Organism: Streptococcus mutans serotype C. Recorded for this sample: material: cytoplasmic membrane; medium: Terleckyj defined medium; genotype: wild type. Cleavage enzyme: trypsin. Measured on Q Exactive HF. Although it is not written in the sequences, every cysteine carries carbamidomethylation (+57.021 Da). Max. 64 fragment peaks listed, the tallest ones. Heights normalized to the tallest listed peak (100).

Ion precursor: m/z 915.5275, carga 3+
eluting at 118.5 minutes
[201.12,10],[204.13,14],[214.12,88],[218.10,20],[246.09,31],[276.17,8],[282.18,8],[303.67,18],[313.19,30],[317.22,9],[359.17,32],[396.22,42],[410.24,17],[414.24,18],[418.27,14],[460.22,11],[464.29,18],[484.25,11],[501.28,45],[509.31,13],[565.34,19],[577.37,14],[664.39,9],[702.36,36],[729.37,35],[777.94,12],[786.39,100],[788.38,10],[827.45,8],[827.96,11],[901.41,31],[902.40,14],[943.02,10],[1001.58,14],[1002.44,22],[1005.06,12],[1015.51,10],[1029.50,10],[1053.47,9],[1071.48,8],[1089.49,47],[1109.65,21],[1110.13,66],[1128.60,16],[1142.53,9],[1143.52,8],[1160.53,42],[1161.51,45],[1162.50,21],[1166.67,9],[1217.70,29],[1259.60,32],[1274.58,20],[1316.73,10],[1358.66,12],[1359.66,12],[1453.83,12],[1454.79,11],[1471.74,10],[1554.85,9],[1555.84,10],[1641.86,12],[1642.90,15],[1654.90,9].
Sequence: NVVTLPLGPVISTHVGPNTLAVFTIGK
Confidence in the match: 0.99
Mods: none
Molecular formula: C127H210N32O35
Calculated mass: 2743.5636 Da
From protein: DegV family protein (IGS65_008460, A0AAX1K1S5)
Precursor neutral mass: 2743.561 Da
Residues the ladder does not order: N1-V2, P6-I11, G16-A21, G26-K27
Fragment assignments:
  201.12 y4-NH3^2
  204.13 y2
  214.12 b2
  313.19 b3
  317.22 y3
  396.22 b4-H2O
  414.24 b4
  418.27 y4
  464.29 int PLGPV
  509.31 b5-H2O
  565.34 y5
  577.37 int PLGPVI
  664.39 y6
  777.94 y15^2
  1109.65 y22^2
  1217.70 y12
  1316.73 y13
  1453.83 y14
  1554.85 y15
  1555.84 y15 isotope
  1641.86 y16
Apparently also in the isolation window: NMITGAAQMDGAILVVASTDGPMPQTR (3+), giving b2 246.09, y2 276.17, b3 359.17, b4 460.22, y4 501.28, y6 729.37, y7 786.39, y10 1089.49, y12 1259.60, b13 1274.58